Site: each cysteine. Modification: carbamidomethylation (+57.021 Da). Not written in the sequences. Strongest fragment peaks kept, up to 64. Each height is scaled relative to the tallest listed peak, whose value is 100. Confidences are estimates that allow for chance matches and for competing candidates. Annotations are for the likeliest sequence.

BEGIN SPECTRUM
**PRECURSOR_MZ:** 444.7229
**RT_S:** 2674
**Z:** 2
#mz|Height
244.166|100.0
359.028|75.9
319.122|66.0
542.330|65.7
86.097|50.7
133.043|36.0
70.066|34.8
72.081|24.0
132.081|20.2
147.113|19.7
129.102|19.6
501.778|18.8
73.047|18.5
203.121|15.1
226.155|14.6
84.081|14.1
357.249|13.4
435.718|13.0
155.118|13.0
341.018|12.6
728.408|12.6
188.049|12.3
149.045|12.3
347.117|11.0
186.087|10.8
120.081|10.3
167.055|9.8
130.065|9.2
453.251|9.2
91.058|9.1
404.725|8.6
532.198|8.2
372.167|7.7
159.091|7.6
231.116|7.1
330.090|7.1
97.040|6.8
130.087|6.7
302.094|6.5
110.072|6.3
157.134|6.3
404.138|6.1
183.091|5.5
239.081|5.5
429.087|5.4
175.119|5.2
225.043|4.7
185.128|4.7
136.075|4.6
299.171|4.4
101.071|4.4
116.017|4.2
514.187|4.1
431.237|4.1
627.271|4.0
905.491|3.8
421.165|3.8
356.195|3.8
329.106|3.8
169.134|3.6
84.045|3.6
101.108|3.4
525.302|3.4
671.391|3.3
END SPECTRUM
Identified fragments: y1 +K at 147.11, y2 +P at 244.17, y3 +L at 357.25, y5 +GQ at 542.33, y6 +W at 728.41, b2 +CW at 347.12, b3 +G at 404.14, b4 +Q at 532.20, y1-H2O at 129.10, y1-NH3 at 130.09, y2-H2O at 226.16, y5-NH3 at 525.30, y6-NH3++ at 356.20, b2-H2O at 329.11, b4-H2O at 514.19, b5-H2O at 627.27, a1 at 133.04, a2 at 319.12, prec-H2O++ at 435.72, GQ internal at 186.09, GQL internal at 299.17, WGQ internal at 372.17, imm. P at 70.07, imm. Q-NH3 at 84.05, imm. K-NH3 at 84.08, imm. L/I at 86.10, imm. Q at 101.07, imm. K at 101.11, imm. W at 159.09
Match: CWGQLPK, almost certain, 99%
Mods: only the fixed ones
Molecular formula: C40H61N11O10S
Theoretical neutral mass: 887.4324 Da
Bonds covered: 6 of 6

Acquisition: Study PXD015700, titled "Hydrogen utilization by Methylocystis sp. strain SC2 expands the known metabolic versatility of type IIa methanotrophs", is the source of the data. The sample was prepared from Methylocystis hydrogenophila. Experimental condition: strain: SC2; material: cells. The peptides result from digestion with trypsin. Recorded on Q Exactive.